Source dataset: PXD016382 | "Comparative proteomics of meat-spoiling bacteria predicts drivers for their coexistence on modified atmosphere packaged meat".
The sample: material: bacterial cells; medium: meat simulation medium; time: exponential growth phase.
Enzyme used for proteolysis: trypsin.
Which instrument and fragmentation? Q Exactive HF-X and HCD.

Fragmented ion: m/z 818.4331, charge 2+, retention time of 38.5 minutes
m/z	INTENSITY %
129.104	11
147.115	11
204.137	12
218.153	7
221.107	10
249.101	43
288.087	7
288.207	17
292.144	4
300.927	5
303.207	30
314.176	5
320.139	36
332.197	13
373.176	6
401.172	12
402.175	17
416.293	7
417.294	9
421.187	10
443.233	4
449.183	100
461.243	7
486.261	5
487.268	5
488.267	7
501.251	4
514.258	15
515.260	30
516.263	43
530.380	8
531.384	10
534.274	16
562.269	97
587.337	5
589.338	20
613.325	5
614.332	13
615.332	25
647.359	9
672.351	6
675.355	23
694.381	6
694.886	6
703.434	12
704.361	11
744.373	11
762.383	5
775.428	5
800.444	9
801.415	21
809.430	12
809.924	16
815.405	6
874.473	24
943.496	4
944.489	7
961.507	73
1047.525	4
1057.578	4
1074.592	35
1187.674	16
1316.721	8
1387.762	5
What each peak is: 129.104 = y1-18, 147.115 = y1, 218.153 = y2, 221.107 = a2, 249.101 = b2, 292.144 = a3, 314.176 = internal AEL, 320.139 = b3, 332.197 = y3, 373.176 = internal DKE, 421.187 = a4, 443.233 = y4-18, 449.183 = b4, 461.243 = y4, 486.261 = internal IDKE, 515.260 = b10-18(2+), 534.274 = a5, 562.269 = b5, 589.338 = y5, 647.359 = a6, 675.355 = b6, 694.381 = y13(2+), 694.886 = y13(2+)+i, 704.361 = y6, 744.373 = b7-18, 762.383 = b7, 809.430 = precursor-18(2+), 809.924 = precursor-17(2+), 874.473 = y8, 943.496 = y9-18, 961.507 = y9, 1047.525 = b10, 1074.592 = y10, 1187.674 = y11, 1316.721 = y12, 1387.762 = y13
Proposed peptide: [Gln->pyro-Glu]-QHAELISGIDKENAK
Assignment confidence: 99%
Elemental formula: C70H114N20O25 | Calculated mass: 1634.8264 Da | Mass error: +15.4 ppm | Matched intensity: 68% | Cleavages seen: 12 of 14 | Species: Carnobacterium maltaromaticum | Precursor neutral mass: 1634.852 Da